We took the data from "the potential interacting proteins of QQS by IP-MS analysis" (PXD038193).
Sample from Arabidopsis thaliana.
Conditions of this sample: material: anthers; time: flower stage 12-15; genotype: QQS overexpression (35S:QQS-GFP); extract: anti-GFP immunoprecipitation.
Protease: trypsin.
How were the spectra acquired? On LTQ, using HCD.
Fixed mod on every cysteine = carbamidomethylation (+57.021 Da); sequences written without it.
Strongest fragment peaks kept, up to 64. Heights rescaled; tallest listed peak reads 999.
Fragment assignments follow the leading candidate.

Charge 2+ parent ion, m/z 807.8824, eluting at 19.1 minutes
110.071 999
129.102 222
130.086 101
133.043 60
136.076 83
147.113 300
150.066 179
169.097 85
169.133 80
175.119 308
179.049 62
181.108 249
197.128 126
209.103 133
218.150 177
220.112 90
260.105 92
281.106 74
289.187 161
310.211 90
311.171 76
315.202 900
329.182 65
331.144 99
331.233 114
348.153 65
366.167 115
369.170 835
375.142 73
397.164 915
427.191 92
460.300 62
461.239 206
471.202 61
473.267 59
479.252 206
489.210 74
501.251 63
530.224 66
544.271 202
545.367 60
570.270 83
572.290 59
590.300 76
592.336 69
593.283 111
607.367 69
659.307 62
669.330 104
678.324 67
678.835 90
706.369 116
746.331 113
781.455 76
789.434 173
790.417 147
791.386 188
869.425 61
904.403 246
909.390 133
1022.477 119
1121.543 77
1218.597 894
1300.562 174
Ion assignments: 147.113 = y1 +K, 218.150 = y2 +A, 315.202 = y3 +P, 544.271 = y5 +ND, 746.331 = y7 +SD, 909.390 = y8 +Y, 1022.477 = y9 +L, 1121.543 = y10 +V, 1218.597 = y11 +P, 260.105 = b3 +GMA, 397.164 = b4 +H, 593.283 = b6 +PV, 706.369 = b7 +L, 869.425 = b8 +Y, 1300.562 = b12, 129.102 = y1-H2O, 130.086 = y1-NH3, 669.330 = y12-H2O(2+), 369.170 = a4, 169.097 = internal PA, 169.133 = internal PV-CO, 181.108 = internal AH-CO, 197.128 = internal PV, 209.103 = internal AH, 310.211 = internal PVL, 110.071 = H immonium, 136.076 = Y immonium
Potential peptides:
  GMAHPVLYSDNDPAK [99%]
PTMs: none; Chemical formula: C70H107N19O23S; Monoisotopic mass: 1613.7508 Da; Mass error: -0.3 ppm; Bonds covered: 10 of 14; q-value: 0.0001; Stretches of unproven order: G1-A3, S9-D10, N11-D12